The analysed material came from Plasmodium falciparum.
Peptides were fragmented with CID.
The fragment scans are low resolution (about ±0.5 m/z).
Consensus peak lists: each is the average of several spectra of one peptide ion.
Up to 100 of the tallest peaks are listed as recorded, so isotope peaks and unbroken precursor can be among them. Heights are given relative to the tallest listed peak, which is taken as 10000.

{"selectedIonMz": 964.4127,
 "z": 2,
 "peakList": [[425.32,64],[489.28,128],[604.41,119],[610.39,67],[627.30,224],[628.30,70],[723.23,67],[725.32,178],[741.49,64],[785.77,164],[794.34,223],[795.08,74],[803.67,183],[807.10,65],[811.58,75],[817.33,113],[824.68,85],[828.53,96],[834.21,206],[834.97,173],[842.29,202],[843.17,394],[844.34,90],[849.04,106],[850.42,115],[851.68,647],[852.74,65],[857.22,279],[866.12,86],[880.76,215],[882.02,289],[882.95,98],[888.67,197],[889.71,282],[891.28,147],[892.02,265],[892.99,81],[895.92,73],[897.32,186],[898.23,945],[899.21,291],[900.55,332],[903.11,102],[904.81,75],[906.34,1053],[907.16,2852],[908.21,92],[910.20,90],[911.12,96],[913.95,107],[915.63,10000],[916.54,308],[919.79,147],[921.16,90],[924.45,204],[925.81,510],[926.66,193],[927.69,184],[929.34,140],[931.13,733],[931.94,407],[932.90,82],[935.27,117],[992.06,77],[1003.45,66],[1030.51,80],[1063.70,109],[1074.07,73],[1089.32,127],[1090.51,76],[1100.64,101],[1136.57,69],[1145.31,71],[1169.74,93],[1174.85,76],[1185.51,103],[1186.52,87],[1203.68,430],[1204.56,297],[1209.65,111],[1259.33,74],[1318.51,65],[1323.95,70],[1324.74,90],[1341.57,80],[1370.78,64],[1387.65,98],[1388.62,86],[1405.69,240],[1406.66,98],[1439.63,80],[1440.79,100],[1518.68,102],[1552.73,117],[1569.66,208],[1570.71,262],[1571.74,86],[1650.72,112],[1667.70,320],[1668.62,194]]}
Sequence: KNS[+79.9663]ISDNFNSHDIDNK [highly likely]
Mods: phosphorylation on S3
Formula: C76H119N24O33P
Monoisotopic mass: 1926.8109 Da
Cleavages seen: 3 of 15
Residues whose order the peaks leave open: N2-I4, S5-D6, N7-K16
What each peak is: b4-H3PO4 = 425.32, b6-H3PO4 = 627.30, b6-H3PO4 iso1 = 628.30, y14-H3PO4++ = 794.34, y15-H3PO4++ = 851.68, y15++ = 900.55, p-H3PO4++ = 915.63, y8-H2O = 924.45, y10 = 1203.68, y10 iso1 = 1204.56, y12 = 1405.69, y12 iso1 = 1406.66, b14-H3PO4 = 1569.66